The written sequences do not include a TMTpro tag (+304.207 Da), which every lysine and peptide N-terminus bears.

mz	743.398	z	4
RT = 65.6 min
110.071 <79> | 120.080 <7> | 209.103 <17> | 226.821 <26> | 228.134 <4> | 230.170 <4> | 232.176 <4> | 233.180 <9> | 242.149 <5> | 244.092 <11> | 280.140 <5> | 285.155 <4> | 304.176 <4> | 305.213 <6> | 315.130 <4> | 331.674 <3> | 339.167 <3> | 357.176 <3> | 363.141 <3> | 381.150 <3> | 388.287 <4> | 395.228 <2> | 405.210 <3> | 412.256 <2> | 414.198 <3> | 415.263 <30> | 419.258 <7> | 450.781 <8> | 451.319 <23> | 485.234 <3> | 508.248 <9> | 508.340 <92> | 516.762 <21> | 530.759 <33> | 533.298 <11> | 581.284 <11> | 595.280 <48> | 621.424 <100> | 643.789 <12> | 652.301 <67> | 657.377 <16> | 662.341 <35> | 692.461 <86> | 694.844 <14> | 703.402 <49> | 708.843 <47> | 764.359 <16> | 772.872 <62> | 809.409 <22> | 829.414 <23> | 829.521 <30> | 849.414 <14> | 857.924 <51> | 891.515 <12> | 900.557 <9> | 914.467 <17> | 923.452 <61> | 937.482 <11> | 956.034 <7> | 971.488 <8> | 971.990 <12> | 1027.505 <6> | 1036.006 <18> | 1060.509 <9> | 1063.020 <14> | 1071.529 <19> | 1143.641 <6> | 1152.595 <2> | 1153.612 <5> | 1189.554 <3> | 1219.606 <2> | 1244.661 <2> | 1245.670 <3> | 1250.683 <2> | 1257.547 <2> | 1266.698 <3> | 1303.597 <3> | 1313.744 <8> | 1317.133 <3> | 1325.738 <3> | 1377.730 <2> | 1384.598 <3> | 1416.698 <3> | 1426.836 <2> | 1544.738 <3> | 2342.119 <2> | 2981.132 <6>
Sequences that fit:
* NNEFNHENLQLGINEAHALGK: 99%
Calculated monoisotopic mass: 2969.5605 Da
Share of listed intensity explained: 85%
Bond coverage: 20 of 20
Precursor neutral mass: 2969.563 Da
Assigned peaks: y1 (451.319), y2 (508.340), y3 (621.424), y4 (692.461), y5 (829.521), y5^2 (415.263), y6 (900.557), y6^2 (450.781), y8 (1143.641), y10 (1313.744), y10^2 (657.377), y11 (1426.836), y14^2 (891.515), y15^2 (956.034), b1 (419.258), b2 (533.298), b3 (662.341), b4 (809.409), b5 (923.452), b6 (1060.509), b6^2 (530.759), b7 (1189.554), b7^2 (595.280), b8 (1303.597), b8^2 (652.301), b9^2 (708.843), b10 (1544.738), b10^2 (772.872), b11^2 (829.414), b12^2 (857.924), b13^2 (914.467), b14^2 (971.488), b15^2 (1036.006), b16^2 (1071.529), b8-NH3^2 (643.789), b10-NH3^2 (764.359), b12-NH3^2 (849.414), b15-NH3^2 (1027.505), b16-NH3^2 (1063.020), int AH (209.103), int NL (228.134), int LQ (242.149), int NE (244.092), int AHA (280.140), int GIN (285.155), int NEA (315.130), int ENL-H2O (339.167), int ENL (357.176), int NHE-H2O (363.141), int NHE (381.150), int LQLG (412.256), int GINE (414.198), int ENLQ (485.234), immonium H (110.071), immonium F (120.080), intact tag (305.213), b14^2+i (971.990)

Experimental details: Proteins were cut into peptides with trypsin. Measured on Orbitrap Fusion Lumos.